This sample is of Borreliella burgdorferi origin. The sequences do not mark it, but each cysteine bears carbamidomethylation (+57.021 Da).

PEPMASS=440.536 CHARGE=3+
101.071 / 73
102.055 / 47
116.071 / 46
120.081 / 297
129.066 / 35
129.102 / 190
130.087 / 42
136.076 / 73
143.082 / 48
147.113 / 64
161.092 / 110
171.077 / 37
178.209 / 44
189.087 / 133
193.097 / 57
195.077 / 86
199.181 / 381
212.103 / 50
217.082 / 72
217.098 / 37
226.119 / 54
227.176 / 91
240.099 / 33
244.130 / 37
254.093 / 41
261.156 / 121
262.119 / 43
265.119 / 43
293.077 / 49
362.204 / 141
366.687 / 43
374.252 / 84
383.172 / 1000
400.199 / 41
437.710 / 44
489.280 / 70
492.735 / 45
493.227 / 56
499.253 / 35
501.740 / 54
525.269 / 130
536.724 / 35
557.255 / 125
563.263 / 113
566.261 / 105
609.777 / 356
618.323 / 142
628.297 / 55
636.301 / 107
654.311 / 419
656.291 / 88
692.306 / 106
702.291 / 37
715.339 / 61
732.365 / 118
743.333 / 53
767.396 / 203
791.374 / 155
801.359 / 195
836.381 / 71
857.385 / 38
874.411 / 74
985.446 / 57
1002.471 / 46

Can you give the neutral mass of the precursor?
Applying (m/z − 1.00728) × 3 yields 1318.586 Da.

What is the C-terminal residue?
It is alanine (A).

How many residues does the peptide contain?
Its length is 12 residues.

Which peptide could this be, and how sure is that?
TSFNYAM(ox)KEAAA, very strong, 99%

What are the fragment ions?
161.092 is y2, 636.301 is y6, 566.261 is y10^2, 609.777 is y11^2, 189.087 is b2, 143.082 is y2-H2O, 557.255 is y10-H2O^2, 171.077 is b2-H2O, 102.055 is imm. E, 120.081 is imm. F, 136.076 is imm. Y